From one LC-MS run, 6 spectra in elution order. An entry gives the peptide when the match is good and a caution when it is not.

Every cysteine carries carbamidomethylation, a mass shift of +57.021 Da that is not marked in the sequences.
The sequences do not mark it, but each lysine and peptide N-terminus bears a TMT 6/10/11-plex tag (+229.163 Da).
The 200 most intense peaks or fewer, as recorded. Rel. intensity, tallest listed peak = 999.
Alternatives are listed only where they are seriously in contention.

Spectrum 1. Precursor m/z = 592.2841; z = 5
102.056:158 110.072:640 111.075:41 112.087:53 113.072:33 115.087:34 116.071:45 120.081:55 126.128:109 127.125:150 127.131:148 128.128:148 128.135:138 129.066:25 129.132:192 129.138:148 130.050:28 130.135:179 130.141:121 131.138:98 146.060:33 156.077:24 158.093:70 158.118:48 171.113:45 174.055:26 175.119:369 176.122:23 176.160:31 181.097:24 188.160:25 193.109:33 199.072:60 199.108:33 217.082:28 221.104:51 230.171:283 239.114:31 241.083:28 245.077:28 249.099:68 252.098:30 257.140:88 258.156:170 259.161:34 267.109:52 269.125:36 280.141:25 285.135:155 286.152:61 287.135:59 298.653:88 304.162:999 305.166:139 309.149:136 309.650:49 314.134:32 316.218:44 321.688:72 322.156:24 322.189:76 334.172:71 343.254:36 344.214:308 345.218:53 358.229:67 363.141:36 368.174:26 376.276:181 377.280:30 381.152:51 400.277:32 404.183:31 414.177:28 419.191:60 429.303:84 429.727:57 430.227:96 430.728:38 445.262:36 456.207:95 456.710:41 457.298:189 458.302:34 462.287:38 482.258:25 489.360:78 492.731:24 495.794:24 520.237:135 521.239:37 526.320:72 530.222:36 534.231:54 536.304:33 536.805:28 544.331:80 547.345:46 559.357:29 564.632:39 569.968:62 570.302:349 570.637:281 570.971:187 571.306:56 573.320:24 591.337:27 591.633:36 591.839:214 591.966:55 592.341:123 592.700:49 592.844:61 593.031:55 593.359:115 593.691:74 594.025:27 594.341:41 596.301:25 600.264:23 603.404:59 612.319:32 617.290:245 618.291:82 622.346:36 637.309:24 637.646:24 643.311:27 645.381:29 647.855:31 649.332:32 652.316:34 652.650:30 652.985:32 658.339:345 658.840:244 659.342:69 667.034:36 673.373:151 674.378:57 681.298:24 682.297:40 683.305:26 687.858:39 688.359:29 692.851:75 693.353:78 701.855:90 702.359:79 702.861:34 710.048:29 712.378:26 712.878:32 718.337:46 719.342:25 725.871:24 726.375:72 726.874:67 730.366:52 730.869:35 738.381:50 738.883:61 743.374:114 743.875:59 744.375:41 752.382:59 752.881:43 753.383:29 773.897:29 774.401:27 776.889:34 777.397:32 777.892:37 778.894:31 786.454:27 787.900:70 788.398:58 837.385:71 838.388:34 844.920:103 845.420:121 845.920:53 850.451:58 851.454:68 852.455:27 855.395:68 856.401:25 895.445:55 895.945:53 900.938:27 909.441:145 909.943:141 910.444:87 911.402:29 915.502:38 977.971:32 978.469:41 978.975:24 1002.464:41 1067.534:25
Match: NLSELEREDSTANEHFHTPTDER via the M+1 peak
Est. probability: 0.99
Backbone bonds with an ion: 21 of 22
Precursor neutral mass: 2956.384 Da (M+1 peak)
Labelled peaks: 175.119: y1, 304.162: y2, 419.191: y3, 520.237: y4, 617.290: y5, 309.149: y5^2+, 718.337: y6, 855.395: y7, 1002.464: y8, 344.214: b1, 457.298: b2, 544.331: b3, 673.373: b4, 786.454: b5, 915.502: b6, 536.304: b7^2+, 658.339: b9^2+, 701.855: b10^2+, 752.382: b11^2+, 787.900: b12^2+, 844.920: b13^2+, 909.441: b14^2+, 977.971: b15^2+, 652.316: b15^3+, 158.093: y1-NH3, 286.152: y2-H2O, 287.135: y2-NH3, 600.264: y5-NH3, 837.385: y7-H2O, 492.731: y8-H2O^2+, 526.320: b3-H2O, 649.332: b9-H2O^2+, 692.851: b10-H2O^2+, 743.374: b11-H2O^2+, 316.218: a1, 429.303: a2, 645.381: a4, 171.113: int. TP-CO, 181.097: int. TP-H2O, 199.072: int. SE-H2O, 199.108: int. TP, 217.082: int. SE, 221.104: int. HT-H2O, 239.114: int. HT, 245.077: int. ED, 249.099: int. EH-H2O, 257.140: int. HF-CO, 267.109: int. EH, 285.135: int. HF, 314.134: int. PTD, 363.141: int. NEH-H2O, 381.152: int. NEH, 414.177: int. EHF, 530.222: int. ERED, 102.056: imm. E, 110.072: imm. H, 112.087: imm. R-NH3, 120.081: imm. F, 230.171: whole tag, 126.128: reporter, 127.125: reporter, 127.131: reporter, 128.128: reporter, 128.135: reporter, 129.132: reporter, 129.138: reporter, 130.135: reporter, 130.141: reporter, 131.138: reporter, 111.075: imm. H isotope, 176.122: y1 isotope, 305.166: y2 isotope, 309.650: y5^2+ isotope, 345.218: b1 isotope, 458.302: b2 isotope, 521.239: y4 isotope, 536.805: b7^2+ isotope, 618.291: y5 isotope, 652.650: b15^3+ isotope, 652.985: b15^3+ 2nd isotope, 658.840: b9^2+ isotope, 659.342: b9^2+ 2nd isotope, 674.378: b4 isotope, 693.353: b10-H2O^2+ isotope, 702.359: b10^2+ isotope, 702.861: b10^2+ 2nd isotope, 719.342: y6 isotope, 743.875: b11-H2O^2+ isotope, 744.375: b11-H2O^2+ 2nd isotope, 752.881: b11^2+ isotope, 753.383: b11^2+ 2nd isotope, 788.398: b12^2+ isotope, 838.388: y7-H2O isotope, 845.420: b13^2+ isotope, 845.920: b13^2+ 2nd isotope, 856.401: y7 isotope, 909.943: b14^2+ isotope, 910.444: b14^2+ 2nd isotope, 978.469: b15^2+ isotope, 978.975: b15^2+ 2nd isotope

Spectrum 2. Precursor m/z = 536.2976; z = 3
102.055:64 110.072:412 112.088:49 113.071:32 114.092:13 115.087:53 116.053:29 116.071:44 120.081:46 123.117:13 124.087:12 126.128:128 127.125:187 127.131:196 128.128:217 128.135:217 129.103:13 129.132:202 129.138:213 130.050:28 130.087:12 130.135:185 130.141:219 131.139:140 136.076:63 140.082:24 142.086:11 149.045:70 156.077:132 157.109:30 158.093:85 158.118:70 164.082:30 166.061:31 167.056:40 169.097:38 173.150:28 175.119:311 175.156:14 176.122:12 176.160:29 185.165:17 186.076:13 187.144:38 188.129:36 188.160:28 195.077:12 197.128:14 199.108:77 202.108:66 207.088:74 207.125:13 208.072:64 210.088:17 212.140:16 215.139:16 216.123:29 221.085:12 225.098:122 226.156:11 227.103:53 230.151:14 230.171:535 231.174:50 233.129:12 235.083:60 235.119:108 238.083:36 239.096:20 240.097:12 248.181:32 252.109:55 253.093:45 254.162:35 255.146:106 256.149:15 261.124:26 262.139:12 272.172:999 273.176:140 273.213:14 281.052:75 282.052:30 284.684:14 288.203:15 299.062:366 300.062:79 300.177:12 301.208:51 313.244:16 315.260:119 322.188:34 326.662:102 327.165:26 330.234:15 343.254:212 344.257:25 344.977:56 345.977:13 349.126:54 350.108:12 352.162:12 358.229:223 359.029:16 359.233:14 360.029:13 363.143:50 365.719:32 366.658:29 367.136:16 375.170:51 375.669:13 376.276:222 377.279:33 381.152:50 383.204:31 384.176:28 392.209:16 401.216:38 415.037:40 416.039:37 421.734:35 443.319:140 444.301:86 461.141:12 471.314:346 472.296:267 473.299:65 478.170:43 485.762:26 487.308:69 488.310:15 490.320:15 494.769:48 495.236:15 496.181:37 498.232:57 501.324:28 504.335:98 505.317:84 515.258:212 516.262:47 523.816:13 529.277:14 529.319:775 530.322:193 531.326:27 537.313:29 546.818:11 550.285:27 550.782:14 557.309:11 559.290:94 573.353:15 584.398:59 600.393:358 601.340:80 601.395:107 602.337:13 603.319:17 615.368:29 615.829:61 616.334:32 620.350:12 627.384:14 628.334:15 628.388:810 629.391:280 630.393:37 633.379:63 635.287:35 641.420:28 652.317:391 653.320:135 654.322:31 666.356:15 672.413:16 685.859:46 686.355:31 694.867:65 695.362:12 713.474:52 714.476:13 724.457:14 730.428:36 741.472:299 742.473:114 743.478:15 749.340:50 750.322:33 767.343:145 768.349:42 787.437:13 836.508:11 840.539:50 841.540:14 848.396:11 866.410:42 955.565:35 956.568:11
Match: LEGVLVN(+0.98)HNEPR
Est. probability: 0.99
Error: +2.0 ppm
Backbone bonds with an ion: 11 of 11
Precursor neutral mass: 1605.871 Da
Labelled peaks: 175.119: y1, 272.172: y2, 401.216: y3, 515.258: y4, 652.317: y5, 326.662: y5^2+, 767.343: y6, 384.176: y6^2+, 866.410: y7, 343.254: b1, 472.296: b2, 529.319: b3, 628.388: b4, 741.472: b5, 840.539: b6, 955.565: b7, 546.818: b8^2+, 157.109: y1-H2O, 158.093: y1-NH3, 254.162: y2-H2O, 255.146: y2-NH3, 383.204: y3-H2O, 498.232: y4-NH3, 635.287: y5-NH3, 749.340: y6-H2O, 750.322: y6-NH3, 375.170: y6-H2O^2+, 848.396: y7-H2O, 559.290: y10-H2O^2+, 315.260: a1, 444.301: a2, 501.324: a3, 600.393: a4, 713.474: a5, 199.108: int. EP-CO, 225.098: int. N(+0.98)H-CO, 227.103: int. EP, 252.109: int. HN, 253.093: int. N(+0.98)H, 352.162: int. VN(+0.98)H, 363.143: int. HNE-H2O, 367.136: int. N(+0.98)HN, 381.152: int. HNE, 496.181: int. N(+0.98)HNE, 102.055: imm. E, 110.072: imm. H, 112.088: imm. R-NH3, 230.171: whole tag, 126.128: reporter, 127.125: reporter, 127.131: reporter, 128.128: reporter, 128.135: reporter, 129.132: reporter, 129.138: reporter, 130.135: reporter, 130.141: reporter, 131.139: reporter, 176.122: y1 isotope, 231.174: whole tag isotope, 256.149: y2-NH3 isotope, 273.176: y2 isotope, 327.165: y5^2+ isotope, 344.257: b1 isotope, 375.669: y6-H2O^2+ isotope, 473.299: b2 isotope, 516.262: y4 isotope, 530.322: b3 isotope, 531.326: b3 2nd isotope, 601.395: a4 isotope, 629.391: b4 isotope, 630.393: b4 2nd isotope, 653.320: y5 isotope, 654.322: y5 2nd isotope, 714.476: a5 isotope, 742.473: b5 isotope, 743.478: b5 2nd isotope, 768.349: y6 isotope, 841.540: b6 isotope, 956.568: b7 isotope

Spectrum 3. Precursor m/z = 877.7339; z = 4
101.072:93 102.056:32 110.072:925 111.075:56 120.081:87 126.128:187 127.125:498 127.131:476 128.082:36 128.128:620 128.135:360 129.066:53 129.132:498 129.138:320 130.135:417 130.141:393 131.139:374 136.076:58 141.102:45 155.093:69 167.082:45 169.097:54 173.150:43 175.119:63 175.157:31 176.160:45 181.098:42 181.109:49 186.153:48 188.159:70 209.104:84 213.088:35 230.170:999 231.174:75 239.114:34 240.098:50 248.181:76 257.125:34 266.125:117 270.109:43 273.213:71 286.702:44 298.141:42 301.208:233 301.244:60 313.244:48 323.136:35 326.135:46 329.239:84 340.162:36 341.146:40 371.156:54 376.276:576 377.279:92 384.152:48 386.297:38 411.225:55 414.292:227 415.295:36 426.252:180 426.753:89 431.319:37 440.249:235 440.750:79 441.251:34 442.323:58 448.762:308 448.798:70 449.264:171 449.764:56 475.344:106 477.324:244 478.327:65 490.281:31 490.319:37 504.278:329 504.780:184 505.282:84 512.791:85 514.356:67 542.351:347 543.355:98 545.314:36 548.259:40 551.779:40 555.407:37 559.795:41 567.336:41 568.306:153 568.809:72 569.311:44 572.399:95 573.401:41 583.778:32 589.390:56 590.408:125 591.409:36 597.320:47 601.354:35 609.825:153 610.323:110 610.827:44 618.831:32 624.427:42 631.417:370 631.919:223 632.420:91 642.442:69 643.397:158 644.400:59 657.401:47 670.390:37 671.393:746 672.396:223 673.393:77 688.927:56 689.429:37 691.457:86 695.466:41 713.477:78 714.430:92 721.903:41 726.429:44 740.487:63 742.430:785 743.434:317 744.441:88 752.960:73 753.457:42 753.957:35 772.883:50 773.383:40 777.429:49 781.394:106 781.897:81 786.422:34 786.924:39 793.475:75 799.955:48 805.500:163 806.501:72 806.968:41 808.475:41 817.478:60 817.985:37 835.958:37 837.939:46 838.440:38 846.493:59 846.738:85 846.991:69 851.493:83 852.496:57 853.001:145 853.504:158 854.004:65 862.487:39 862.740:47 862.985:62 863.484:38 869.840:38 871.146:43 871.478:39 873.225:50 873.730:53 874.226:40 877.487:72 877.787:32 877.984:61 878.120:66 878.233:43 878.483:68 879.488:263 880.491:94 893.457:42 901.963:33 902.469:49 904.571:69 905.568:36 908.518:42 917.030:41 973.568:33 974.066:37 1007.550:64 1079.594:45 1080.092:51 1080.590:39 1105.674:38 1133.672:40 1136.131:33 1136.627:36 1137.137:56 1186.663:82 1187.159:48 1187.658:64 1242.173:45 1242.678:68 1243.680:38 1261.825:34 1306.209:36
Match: ALQEAHQQT(-18.01)LDDLQAEEDKVNTLTK
Est. probability: 0.65
Alternatives: ALQEAHQQTLD(-18.01)DLQAEEDKVNTLTK (prob. 0.10); ALQEAHQQTLDD(-18.01)LQAEEDKVNTLTK (prob. 0.10)
Too few site-determining ions to place the modification firmly.
Precursor neutral mass: 3506.906 Da
Labelled peaks, taking the likeliest candidate: 376.276: y1, 477.324: y2, 590.408: y3, 691.457: y4, 805.500: y5, 904.571: y6, 1261.825: y7, 631.417: y7^2+, 688.927: y8^2+, 301.208: b1, 414.292: b2, 542.351: b3, 671.393: b4, 742.430: b5, 879.488: b6, 440.249: b6^2+, 1007.550: b7, 504.278: b7^2+, 568.306: b8^2+, 609.825: b9^2+, 781.394: b12^2+, 837.939: b13^2+, 901.963: b14^2+, 572.399: y3-H2O, 286.702: y3-H2O^2+, 908.518: y12-H2O^2+, 1242.173: y18-H2O^2+, 1306.209: y19-H2O^2+, 559.795: b8-NH3^2+, 772.883: b12-NH3^2+, 893.457: b14-NH3^2+, 273.213: a1, 386.297: a2, 514.356: a3, 643.397: a4, 714.430: a5, 851.493: a6, 873.225: parent-H2O^4+, 181.109: int. AH-CO, 209.104: int. AH, 257.125: int. QQ, 266.125: int. HQ, 340.162: int. QQT(-18.01), 101.072: imm. Q, 102.056: imm. E, 110.072: imm. H, 230.170: whole tag, 126.128: reporter, 127.125: reporter, 127.131: reporter, 128.128: reporter, 128.135: reporter, 129.132: reporter, 129.138: reporter, 130.135: reporter, 130.141: reporter, 131.139: reporter, 111.075: imm. H isotope, 231.174: whole tag isotope, 377.279: y1 isotope, 415.295: b2 isotope, 440.750: b6^2+ isotope, 441.251: b6^2+ 2nd isotope, 478.327: y2 isotope, 504.780: b7^2+ isotope, 505.282: b7^2+ 2nd isotope, 543.355: b3 isotope, 568.809: b8^2+ isotope, 569.311: b8^2+ 2nd isotope, 573.401: y3-H2O isotope, 591.409: y3 isotope, 610.323: b9^2+ isotope, 610.827: b9^2+ 2nd isotope, 631.919: y7^2+ isotope, 632.420: y7^2+ 2nd isotope, 644.400: a4 isotope, 672.396: b4 isotope, 673.393: b4 2nd isotope, 689.429: y8^2+ isotope, 743.434: b5 isotope, 744.441: b5 2nd isotope, 773.383: b12-NH3^2+ isotope, 781.897: b12^2+ isotope, 806.501: y5 isotope, 838.440: b13^2+ isotope, 852.496: a6 isotope, 880.491: b6 isotope, 902.469: b14^2+ isotope, 905.568: y6 isotope, 1242.678: y18-H2O^2+ isotope

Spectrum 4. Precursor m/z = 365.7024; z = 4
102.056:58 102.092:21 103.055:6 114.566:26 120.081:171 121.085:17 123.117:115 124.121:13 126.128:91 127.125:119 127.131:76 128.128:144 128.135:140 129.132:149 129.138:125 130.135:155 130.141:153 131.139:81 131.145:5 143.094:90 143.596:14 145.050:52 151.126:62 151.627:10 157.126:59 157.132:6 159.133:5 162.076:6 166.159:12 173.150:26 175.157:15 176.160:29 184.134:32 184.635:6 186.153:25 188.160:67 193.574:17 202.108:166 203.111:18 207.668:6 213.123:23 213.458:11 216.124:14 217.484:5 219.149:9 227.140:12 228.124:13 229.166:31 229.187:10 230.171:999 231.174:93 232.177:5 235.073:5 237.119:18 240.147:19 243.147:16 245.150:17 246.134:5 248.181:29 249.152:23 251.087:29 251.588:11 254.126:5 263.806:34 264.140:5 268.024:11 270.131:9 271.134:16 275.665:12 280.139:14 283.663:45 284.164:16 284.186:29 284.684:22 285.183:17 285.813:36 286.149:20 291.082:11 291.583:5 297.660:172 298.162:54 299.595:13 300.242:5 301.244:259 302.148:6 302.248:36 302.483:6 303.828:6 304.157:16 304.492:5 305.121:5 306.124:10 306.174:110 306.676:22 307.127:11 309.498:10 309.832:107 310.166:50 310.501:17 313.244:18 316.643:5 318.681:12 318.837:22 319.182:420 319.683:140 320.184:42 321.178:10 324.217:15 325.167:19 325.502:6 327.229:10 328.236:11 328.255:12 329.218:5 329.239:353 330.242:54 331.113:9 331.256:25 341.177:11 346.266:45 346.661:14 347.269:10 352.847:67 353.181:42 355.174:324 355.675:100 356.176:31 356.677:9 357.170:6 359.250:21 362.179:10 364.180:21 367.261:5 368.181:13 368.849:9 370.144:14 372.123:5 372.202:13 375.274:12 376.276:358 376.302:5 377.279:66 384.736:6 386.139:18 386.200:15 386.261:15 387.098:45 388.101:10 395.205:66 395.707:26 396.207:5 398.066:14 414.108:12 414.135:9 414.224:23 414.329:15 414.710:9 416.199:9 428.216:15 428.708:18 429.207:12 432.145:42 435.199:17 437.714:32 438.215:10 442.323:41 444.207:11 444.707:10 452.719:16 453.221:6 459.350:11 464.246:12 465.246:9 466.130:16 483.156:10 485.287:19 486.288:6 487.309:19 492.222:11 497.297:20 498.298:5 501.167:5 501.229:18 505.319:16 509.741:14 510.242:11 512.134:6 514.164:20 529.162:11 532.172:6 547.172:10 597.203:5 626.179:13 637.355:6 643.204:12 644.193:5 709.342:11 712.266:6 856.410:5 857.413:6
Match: VINDFVEK with a calcium ion in place of two protons (+37.947 Da); the site is not settled
Est. probability: 0.90
Precursor neutral mass: 1458.780 Da
Labelled peaks: 376.276: y1, 505.319: y2, 452.719: y5^2+, 509.741: y6^2+, 329.239: b1, 442.323: b2, 709.342: b4, 856.410: b5, 359.250: y1-NH3, 487.309: y2-H2O, 444.207: y5-NH3^2+, 501.229: y6-NH3^2+, 301.244: a1, 414.329: a2, 514.164: int. ND(+37.95)FV, 529.162: int. D(+37.95)FVE, 102.056: imm. E, 120.081: imm. F, 230.171: whole tag, 126.128: reporter, 127.125: reporter, 127.131: reporter, 128.128: reporter, 128.135: reporter, 129.132: reporter, 129.138: reporter, 130.135: reporter, 130.141: reporter, 131.139: reporter, 131.145: reporter, 121.085: imm. F isotope, 231.174: whole tag isotope, 232.177: whole tag 2nd isotope, 302.248: a1 isotope, 330.242: b1 isotope, 377.279: y1 isotope, 444.707: y5-NH3^2+ isotope, 453.221: y5^2+ isotope, 510.242: y6^2+ isotope

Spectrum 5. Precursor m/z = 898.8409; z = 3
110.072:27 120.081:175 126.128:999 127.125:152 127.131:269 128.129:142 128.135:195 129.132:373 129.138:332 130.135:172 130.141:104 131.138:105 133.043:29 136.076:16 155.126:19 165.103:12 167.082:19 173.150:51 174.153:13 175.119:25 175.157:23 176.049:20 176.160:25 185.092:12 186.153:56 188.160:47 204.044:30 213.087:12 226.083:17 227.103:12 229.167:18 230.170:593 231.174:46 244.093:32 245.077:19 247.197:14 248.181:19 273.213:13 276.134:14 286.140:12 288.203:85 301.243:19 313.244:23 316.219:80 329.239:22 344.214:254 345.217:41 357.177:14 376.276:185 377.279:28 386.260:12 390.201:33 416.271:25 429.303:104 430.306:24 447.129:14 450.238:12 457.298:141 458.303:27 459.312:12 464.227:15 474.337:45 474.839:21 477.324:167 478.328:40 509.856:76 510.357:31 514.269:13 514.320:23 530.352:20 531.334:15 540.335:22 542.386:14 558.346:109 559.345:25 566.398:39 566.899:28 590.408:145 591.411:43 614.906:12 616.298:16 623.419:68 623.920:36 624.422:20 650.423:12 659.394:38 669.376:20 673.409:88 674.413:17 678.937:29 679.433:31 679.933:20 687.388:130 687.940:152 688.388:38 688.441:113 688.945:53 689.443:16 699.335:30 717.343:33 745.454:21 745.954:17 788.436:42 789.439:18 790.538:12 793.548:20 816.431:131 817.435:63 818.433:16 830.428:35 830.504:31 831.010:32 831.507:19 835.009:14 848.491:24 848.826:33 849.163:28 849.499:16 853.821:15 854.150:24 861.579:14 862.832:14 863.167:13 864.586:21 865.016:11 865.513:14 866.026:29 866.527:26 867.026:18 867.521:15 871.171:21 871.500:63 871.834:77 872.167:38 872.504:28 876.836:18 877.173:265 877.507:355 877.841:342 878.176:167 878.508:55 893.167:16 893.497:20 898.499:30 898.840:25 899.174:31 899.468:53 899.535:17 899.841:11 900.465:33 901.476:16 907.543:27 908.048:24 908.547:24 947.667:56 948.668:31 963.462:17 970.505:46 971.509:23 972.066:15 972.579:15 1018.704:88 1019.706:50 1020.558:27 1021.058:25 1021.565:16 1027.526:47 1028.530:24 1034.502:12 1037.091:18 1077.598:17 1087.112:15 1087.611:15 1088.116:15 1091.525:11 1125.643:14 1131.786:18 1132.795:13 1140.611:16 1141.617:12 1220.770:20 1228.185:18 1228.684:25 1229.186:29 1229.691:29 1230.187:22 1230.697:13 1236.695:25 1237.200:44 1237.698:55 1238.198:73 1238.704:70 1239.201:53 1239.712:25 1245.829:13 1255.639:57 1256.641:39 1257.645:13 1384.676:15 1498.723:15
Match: NLTEEM(+15.99)AGLDENIAKLTK via the M+1 peak
Est. probability: 0.99
Backbone bonds with an ion: 17 of 17
Precursor neutral mass: 2693.501 Da (M+1 peak)
Labelled peaks: 376.276: y1, 477.324: y2, 590.408: y3, 947.667: y4, 474.337: y4^2+, 1018.704: y5, 509.856: y5^2+, 1131.786: y6, 566.398: y6^2+, 1245.829: y7, 623.419: y7^2+, 687.940: y8^2+, 745.454: y9^2+, 830.504: y11^2+, 866.026: y12^2+, 344.214: b1, 457.298: b2, 558.346: b3, 687.388: b4, 816.431: b5, 963.462: b6, 1034.502: b7, 1091.525: b8, 459.312: y2-H2O, 614.906: y7-NH3^2+, 678.937: y8-H2O^2+, 679.433: y8-NH3^2+, 540.335: b3-H2O, 669.376: b4-H2O, 899.468: b6-CH4SO, 970.505: b7-CH4SO, 1027.526: b8-CH4SO, 1140.611: b9-CH4SO, 1255.639: b10-CH4SO, 1384.676: b11-CH4SO, 1498.723: b12-CH4SO, 316.219: a1, 429.303: a2, 530.352: a3, 659.394: a4, 788.436: a5, 877.173: parent-CH4SO^3+, 226.083: int. EN-H2O, 244.093: int. EN, 245.077: int. DE, 286.140: int. GLD, 357.177: int. ENI, 542.386: int. IAK, 230.170: whole tag, 126.128: reporter, 127.125: reporter, 127.131: reporter, 128.129: reporter, 128.135: reporter, 129.132: reporter, 129.138: reporter, 130.135: reporter, 130.141: reporter, 131.138: reporter, 231.174: whole tag isotope, 345.217: b1 isotope, 377.279: y1 isotope, 430.306: a2 isotope, 458.303: b2 isotope, 474.839: y4^2+ isotope, 478.328: y2 isotope, 510.357: y5^2+ isotope, 559.345: b3 isotope, 566.899: y6^2+ isotope, 591.411: y3 isotope, 623.920: y7^2+ isotope, 624.422: y7^2+ 2nd isotope, 679.933: y8-NH3^2+ isotope, 688.388: b4 isotope, 688.441: y8^2+ isotope, 688.945: y8^2+ 2nd isotope, 689.443: y8^2+ 3rd isotope, 745.954: y9^2+ isotope, 789.439: a5 isotope, 817.435: b5 isotope, 818.433: b5 2nd isotope, 831.010: y11^2+ isotope, 831.507: y11^2+ 2nd isotope, 866.527: y12^2+ isotope, 867.026: y12^2+ 2nd isotope, 867.521: y12^2+ 3rd isotope, 877.507: parent-CH4SO^3+ isotope, 877.841: parent-CH4SO^3+ 2nd isotope, 878.176: parent-CH4SO^3+ 3rd isotope, 900.465: b6-CH4SO isotope, 901.476: b6-CH4SO 2nd isotope, 948.668: y4 isotope, 971.509: b7-CH4SO isotope, 1019.706: y5 isotope, 1028.530: b8-CH4SO isotope, 1132.795: y6 isotope, 1141.617: b9-CH4SO isotope, 1256.641: b10-CH4SO isotope, 1257.645: b10-CH4SO 2nd isotope

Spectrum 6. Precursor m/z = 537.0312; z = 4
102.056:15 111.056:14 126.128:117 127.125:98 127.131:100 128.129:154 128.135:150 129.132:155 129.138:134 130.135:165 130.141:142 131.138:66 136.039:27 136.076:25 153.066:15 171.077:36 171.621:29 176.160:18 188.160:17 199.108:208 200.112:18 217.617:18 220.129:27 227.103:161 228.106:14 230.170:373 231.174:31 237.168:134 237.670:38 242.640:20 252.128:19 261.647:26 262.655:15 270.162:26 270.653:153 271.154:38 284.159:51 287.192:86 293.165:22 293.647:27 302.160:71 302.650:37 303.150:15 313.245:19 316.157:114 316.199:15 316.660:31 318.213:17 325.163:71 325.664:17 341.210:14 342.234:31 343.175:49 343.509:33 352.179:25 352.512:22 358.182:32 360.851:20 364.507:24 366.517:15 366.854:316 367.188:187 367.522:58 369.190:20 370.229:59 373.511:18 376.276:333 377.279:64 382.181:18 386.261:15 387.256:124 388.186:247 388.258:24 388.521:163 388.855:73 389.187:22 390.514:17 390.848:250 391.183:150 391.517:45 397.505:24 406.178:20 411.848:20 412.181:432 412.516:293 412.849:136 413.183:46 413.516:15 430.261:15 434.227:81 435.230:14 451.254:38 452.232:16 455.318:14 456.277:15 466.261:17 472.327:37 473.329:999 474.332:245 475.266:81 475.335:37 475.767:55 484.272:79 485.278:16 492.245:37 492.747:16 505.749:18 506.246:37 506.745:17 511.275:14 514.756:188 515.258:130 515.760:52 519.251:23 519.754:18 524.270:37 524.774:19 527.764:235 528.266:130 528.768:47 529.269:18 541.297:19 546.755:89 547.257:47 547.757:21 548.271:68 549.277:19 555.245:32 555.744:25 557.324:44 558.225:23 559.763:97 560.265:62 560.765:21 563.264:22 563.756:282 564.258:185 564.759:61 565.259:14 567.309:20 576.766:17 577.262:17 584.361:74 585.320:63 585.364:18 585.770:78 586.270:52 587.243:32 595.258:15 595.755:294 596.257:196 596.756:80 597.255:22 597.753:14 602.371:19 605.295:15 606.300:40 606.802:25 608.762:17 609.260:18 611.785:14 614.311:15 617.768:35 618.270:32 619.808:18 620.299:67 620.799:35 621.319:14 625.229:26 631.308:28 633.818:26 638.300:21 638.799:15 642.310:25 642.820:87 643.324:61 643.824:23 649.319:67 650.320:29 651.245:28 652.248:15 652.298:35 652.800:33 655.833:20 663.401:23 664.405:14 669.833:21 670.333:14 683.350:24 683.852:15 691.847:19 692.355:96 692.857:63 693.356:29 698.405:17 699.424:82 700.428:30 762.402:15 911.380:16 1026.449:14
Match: GM(+15.99)NTLVGYDLVPEPK with a calcium ion in place of two protons (+37.947 Da) (unlocalised)
Est. probability: 0.90
Precursor neutral mass: 2144.096 Da
Labelled peaks: 376.276: y1, 473.329: y2, 237.168: y2^2+, 369.190: y4^2+, 475.266: y6^2+, 614.311: y8^2+, 642.820: y9^2+, 692.355: y10^2+, 287.192: b1, 434.227: b2, 548.271: b3, 649.319: b4, 762.402: b5, 455.318: y2-H2O, 466.261: y6-H2O^2+, 524.270: y7-NH3^2+, 633.818: y9-H2O^2+, 683.350: y10-H2O^2+, 370.229: b2-CH4SO, 484.272: b3-CH4SO, 585.320: b4-CH4SO, 631.308: b4-H2O, 698.405: b5-CH4SO, 621.319: a4, 136.076: imm. Y, 230.170: whole tag, 126.128: reporter, 127.125: reporter, 127.131: reporter, 128.129: reporter, 128.135: reporter, 129.132: reporter, 129.138: reporter, 130.135: reporter, 130.141: reporter, 131.138: reporter, 231.174: whole tag isotope, 237.670: y2^2+ isotope, 377.279: y1 isotope, 435.230: b2 isotope, 474.332: y2 isotope, 475.335: y2 2nd isotope, 475.767: y6^2+ isotope, 485.278: b3-CH4SO isotope, 524.774: y7-NH3^2+ isotope, 549.277: b3 isotope, 643.324: y9^2+ isotope, 643.824: y9^2+ 2nd isotope, 650.320: b4 isotope, 683.852: y10-H2O^2+ isotope, 692.857: y10^2+ isotope, 693.356: y10^2+ 2nd isotope

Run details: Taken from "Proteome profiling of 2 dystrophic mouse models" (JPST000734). Sample organism: Mus musculus. Sample details: strain: C57BL/6 background; material: tibialis anterior muscle; health: mixed: healthy and Duchenne muscular dystrophy models; time: 16 weeks of age; multiplexed genotypes: wild type, mdx, mdx52 (3 mice each); fraction: IEF fraction 46. Enzyme used for proteolysis: trypsin. The instrument was Q Exactive, and the fragmentation method was HCD.